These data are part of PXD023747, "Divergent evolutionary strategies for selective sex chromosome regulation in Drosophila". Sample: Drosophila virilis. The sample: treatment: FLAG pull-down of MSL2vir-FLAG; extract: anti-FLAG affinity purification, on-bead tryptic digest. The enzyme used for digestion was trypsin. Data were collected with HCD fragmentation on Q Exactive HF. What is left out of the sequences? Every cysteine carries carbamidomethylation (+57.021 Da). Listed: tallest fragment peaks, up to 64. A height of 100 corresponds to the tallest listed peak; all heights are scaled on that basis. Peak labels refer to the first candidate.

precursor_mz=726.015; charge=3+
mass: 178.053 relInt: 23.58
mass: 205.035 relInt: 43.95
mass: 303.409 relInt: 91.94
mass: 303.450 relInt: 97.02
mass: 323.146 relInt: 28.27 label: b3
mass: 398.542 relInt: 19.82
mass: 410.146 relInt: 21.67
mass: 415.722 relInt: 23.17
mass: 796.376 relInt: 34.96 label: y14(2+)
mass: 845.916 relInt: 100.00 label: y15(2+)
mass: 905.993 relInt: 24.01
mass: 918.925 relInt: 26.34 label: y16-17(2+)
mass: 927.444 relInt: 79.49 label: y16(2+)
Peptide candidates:
1. ANHYVNGGDFGNREDKINR (possible)
Precursor neutral mass: 2175.023 Da